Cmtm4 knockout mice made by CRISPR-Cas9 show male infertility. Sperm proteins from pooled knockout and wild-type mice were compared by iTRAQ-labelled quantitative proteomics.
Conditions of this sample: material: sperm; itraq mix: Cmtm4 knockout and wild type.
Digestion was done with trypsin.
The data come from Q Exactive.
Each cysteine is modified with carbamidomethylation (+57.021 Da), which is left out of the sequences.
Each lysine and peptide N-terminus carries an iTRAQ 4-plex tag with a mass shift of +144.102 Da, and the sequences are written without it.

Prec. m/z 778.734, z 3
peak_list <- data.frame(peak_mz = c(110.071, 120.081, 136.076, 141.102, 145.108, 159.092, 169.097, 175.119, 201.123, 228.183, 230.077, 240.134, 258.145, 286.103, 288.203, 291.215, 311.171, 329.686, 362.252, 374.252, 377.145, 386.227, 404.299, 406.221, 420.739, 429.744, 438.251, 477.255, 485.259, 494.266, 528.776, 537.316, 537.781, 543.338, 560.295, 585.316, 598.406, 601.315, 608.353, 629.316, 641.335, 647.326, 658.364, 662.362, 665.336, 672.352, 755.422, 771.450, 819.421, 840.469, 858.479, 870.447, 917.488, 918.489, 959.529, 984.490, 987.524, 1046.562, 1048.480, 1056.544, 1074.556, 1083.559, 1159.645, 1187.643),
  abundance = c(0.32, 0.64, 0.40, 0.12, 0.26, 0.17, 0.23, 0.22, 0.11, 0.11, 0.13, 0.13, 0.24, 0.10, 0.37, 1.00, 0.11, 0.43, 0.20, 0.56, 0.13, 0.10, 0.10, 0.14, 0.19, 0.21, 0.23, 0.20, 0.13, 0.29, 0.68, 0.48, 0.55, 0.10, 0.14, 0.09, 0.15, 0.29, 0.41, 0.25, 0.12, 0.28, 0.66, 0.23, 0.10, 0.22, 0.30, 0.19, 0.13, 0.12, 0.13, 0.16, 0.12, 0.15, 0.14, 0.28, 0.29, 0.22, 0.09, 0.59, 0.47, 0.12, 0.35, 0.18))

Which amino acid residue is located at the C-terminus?
Lysine, symbol K.

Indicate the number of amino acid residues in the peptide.
Residues: 17.

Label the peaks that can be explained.
ion	m/z
y1 +K	291.215
y2 +M[Oxidation]	438.251
y3 +Y	601.315
y4 +A	672.352
y5 +F	819.421
b3 +RLE	543.338
b4 +D	658.364
b4²⁺	329.686
b5 +L	771.450
b5²⁺	386.227
b6 +S	858.479
b6²⁺	429.744
b7 +E	987.524
b7²⁺	494.266
b8 +S	1074.556
b8²⁺	537.781
b9 +I	1187.643
y2-CH4SO	374.252
y3-CH4SO	537.316
y4-CH4SO	608.353
y5-CH4SO	755.422
y6-CH4SO	870.447
y7-CH4SO	984.490
y8-CH4SO	1083.559
y10-H2O²⁺	665.336
b4-NH3	641.335
b6-H2O	840.469
b6-H2O²⁺	420.739
b7-H2O²⁺	485.259
b8-H2O	1056.544
b8-H2O²⁺	528.776
b9-H2O²⁺	585.316
a7	959.529
a8	1046.562
a9	1159.645
int LS	201.123
int ND	230.077
int NDF	377.145
F immonium	120.081
Y immonium	136.076
whole tag	145.108

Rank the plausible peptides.
RLEDLSESIVNDFAYM[Oxidation]K (99%)

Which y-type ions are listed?
y1, y2, y3, y4 and y5.

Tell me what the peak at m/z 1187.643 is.
Peak m/z 1187.643 -> b9: the first 9 residues (RLEDLSESI), charge 1+.

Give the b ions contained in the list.
b3, b4, b5, b6, b7, b8 and b9.